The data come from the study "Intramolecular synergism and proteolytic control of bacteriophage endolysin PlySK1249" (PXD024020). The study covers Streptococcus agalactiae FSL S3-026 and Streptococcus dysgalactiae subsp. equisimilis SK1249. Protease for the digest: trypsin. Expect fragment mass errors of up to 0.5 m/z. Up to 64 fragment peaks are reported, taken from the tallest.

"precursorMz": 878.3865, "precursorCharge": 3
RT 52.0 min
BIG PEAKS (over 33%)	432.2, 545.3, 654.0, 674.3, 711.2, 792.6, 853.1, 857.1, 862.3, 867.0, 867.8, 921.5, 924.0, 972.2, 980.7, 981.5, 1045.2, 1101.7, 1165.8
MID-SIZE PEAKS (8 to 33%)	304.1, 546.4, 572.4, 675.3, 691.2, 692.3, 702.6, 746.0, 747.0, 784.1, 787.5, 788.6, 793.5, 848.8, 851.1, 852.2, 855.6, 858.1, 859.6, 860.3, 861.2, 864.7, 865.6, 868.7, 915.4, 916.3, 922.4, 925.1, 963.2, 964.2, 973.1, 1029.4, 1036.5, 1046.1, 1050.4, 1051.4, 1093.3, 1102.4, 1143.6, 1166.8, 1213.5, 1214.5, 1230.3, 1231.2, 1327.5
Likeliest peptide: SNNM(ox)DLTEEYNYNNQIELQER (prob. 99%)
Modified residues: oxidation on M4; Mass error: +1.1 ppm; Share of listed intensity explained: 60%; Measured neutral mass: 2632.138 Da; Stretches of unproven order: S1-L6
Peak annotations: 304.1 is y2 | 432.2 is y3 | 545.3 is y4 | 674.3 is y5 | 787.5 is y6 | 915.4 is y7 | 1143.6 is y9 | 572.4 is y9^2+ | 654.0 is y10^2+ | 711.2 is y11^2+ | 792.6 is y12^2+ | 857.1 is y13^2+ | 921.5 is y14^2+ | 972.2 is y15^2+ | 691.2 is b6 | 1050.4 is b9 | 1213.5 is b10 | 1327.5 is b11 | 746.0 is b12^2+ | 924.0 is b15^2+ | 980.7 is b16^2+ | 1045.2 is b17^2+ | 1101.7 is b18^2+ | 1165.8 is b19^2+ | 1230.3 is b20^2+ | 546.4 is y4 13C | 675.3 is y5 13C | 692.3 is b6 13C | 788.6 is y6 13C | 916.3 is y7 13C | 1051.4 is b9 13C